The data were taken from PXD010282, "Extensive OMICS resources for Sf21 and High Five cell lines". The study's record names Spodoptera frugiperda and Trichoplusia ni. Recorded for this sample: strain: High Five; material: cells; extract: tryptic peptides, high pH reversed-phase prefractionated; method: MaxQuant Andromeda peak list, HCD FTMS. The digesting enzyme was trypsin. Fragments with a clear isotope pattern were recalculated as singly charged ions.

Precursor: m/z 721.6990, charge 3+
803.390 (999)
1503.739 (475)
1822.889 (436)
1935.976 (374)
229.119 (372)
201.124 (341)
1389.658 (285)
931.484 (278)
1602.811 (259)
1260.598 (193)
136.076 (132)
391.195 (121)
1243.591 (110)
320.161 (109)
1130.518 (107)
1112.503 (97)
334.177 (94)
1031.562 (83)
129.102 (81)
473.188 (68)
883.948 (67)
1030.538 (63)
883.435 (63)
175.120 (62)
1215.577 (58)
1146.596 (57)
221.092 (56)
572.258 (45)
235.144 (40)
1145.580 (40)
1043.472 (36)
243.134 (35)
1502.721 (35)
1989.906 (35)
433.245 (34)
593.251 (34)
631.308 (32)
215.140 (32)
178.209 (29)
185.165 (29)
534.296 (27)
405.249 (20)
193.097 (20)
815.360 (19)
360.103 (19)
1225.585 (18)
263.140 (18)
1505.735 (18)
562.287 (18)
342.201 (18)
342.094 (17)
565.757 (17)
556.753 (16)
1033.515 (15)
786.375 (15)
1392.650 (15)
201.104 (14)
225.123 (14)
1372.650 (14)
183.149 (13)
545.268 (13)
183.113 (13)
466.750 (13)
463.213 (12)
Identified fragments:
175.120: y1
391.195: y3
593.251: y5
803.390: y7
931.484: y8
1030.538: y9
1145.580: y10
1260.598: y11
1389.658: y12
1502.721: y13
229.119: b2
342.201: b3
562.287: b5
786.375: y7-17
1243.591: y11-17
201.124: a2
534.296: a5
193.097: int(GY-28)
215.140: int(EL-28)
221.092: int(GY)
225.123: int(EL-18)
235.144: int(YV-28)
243.134: int(EL)
263.140: int(YV)
320.161: int(GYV)
334.177: int(LGY)
342.094: int(EDD-18)
360.103: int(EDD)
433.245: int(LGYV)
473.188: int(LEDD)
136.076: imm. Y
Possible identities:
1) VELGYVLEDDVKPLSDSER (99%)
Modifications: none
Theoretical neutral mass: 2162.0743 Da
Precursor error: +0.4 ppm
Intensity explained: 59%
Bond coverage: 13 of 18
Precursor neutral mass: 2162.075 Da
Stretches of unproven order: V1-E2, G4-Y5, P13-L14, S15-D16, S17-E18